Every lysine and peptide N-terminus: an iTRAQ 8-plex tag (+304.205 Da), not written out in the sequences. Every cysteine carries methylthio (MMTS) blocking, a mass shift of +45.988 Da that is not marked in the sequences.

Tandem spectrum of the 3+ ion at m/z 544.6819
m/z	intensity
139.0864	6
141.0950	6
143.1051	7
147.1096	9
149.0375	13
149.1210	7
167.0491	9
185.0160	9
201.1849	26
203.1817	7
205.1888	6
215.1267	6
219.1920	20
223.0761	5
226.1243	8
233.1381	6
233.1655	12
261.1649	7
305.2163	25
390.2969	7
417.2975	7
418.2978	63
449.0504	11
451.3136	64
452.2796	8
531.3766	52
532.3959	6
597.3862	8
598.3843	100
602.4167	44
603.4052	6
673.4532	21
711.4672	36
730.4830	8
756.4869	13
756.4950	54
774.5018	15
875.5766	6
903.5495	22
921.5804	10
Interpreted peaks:
y(1): 451.3136
y(2): 598.3843
y(3): 711.4672
b(1): 418.2978
b(2): 531.3766
b(3): 602.4167
b(4): 673.4532
b(5): 774.5018
b(6): 921.5804
b(5)-18: 756.4950
b(6)-18: 903.5495
a(1): 390.2969
Plausible peptides:
#1 IIAATFLFK (prob. 99%)
Modifications: only the fixed ones
Calculated mass: 1631.0272 Da
Mass error: -2.0 ppm
Organism: Homo sapiens
Order taken from the database: none

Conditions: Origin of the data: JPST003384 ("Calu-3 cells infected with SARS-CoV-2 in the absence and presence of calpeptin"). Organism: Homo sapiens. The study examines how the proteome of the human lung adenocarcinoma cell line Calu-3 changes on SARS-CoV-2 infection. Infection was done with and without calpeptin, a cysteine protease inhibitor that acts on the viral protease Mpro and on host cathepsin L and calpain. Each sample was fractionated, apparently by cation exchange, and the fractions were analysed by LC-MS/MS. Sample conditions: strain: Calu-3; material: cells. Digest: trypsin. The instrument in this experiment was TripleTOF 5600.